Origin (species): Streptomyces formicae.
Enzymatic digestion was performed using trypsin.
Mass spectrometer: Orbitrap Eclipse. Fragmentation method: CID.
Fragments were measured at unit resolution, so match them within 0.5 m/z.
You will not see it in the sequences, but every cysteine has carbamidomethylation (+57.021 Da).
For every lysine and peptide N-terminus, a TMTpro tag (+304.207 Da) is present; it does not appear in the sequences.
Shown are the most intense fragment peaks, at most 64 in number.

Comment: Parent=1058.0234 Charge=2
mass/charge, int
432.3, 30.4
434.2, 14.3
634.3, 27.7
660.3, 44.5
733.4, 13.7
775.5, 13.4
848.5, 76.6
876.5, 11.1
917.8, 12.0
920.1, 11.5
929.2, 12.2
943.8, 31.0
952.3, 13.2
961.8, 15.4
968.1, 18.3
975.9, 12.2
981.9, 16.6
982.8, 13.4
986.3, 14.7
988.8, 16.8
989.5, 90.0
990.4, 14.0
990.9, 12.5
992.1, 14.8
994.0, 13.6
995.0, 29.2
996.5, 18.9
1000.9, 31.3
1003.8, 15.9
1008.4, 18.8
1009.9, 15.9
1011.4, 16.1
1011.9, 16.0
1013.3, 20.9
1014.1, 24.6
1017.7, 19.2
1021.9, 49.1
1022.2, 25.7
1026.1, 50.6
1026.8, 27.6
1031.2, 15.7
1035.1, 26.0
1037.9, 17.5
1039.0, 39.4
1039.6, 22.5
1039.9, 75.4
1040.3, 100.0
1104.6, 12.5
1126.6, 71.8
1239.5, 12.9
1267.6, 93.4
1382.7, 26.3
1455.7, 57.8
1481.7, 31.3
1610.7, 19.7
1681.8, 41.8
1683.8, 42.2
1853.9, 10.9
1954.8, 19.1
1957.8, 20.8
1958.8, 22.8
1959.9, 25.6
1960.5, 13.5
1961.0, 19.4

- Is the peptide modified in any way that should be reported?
  No modification to report.

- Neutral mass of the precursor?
  The calculation (m/z − 1.00728) × 2 returns 2114.032 Da.

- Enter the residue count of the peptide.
  16 residues.

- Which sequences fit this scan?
  - EAEVDYDLTDIDAVSR, 99%

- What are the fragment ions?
  432.3 (y4); 434.2 (b1); 634.3 (b3); 660.3 (y6); 733.4 (b4); 775.5 (y7); 848.5 (b5); 876.5 (y8); 989.5 (y9); 990.4 (y9 13C); 1011.4 (b6); 1104.6 (y10); 1126.6 (b7); 1239.5 (b8); 1267.6 (y11); 1382.7 (y12); 1455.7 (b10); 1481.7 (y13); 1610.7 (y14); 1681.8 (y15); 1683.8 (b12); 1853.9 (b14)